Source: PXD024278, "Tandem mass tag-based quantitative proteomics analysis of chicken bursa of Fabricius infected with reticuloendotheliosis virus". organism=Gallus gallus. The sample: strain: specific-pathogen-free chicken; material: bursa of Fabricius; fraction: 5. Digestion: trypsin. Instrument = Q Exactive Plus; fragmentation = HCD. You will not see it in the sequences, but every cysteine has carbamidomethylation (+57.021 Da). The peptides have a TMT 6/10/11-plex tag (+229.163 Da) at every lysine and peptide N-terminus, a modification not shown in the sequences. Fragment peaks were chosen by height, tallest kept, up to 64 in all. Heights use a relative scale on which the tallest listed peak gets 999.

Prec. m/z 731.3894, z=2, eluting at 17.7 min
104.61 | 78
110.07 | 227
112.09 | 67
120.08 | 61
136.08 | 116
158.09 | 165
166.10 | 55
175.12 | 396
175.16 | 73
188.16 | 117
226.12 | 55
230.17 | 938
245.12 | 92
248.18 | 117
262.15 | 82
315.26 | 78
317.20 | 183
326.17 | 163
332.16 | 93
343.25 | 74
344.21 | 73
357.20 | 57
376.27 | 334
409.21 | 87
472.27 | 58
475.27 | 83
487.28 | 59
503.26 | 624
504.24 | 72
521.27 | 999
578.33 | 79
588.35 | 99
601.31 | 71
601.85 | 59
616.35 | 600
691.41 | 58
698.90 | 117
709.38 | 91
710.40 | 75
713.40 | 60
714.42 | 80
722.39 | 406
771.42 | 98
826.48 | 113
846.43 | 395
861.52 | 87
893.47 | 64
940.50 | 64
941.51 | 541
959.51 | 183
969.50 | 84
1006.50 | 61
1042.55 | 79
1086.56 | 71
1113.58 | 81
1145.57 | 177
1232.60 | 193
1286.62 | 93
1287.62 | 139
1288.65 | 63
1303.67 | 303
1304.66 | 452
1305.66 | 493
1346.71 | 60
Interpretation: SGELPLDTASSR
Probability correct: 99%
Calculated monoisotopic mass: 1460.7674 Da | Precursor error: -2.1 ppm | Explained intensity: 59% | Backbone bonds with an ion: 10 of 11 | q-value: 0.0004 | Source protein: Leucine zipper protein 1 (LUZP1, A0A8V0YPS1) | Residues: 909-920
Fragment ions: y1 +R at 175.12, y2 +S at 262.15, y5 +TAS at 521.27, y8 +PLD at 846.43, y9 +L at 959.51, y11 +GE at 1145.57, b1 +S at 317.20, b3 +GE at 503.26, b4 +L at 616.35, b5 +P at 713.40, b6 +L at 826.48, b7 +D at 941.51, b8 +T at 1042.55, b9 +A at 1113.58, y1-NH3 at 158.09, y2-NH3 at 245.12, y3-NH3 at 332.16, y5-NH3 at 504.24, a3 at 475.27, a4 at 588.35, prec-H2O++ at 722.39, internal PLD at 326.17, imm R-NH3 at 112.09, cleaved tag at 230.17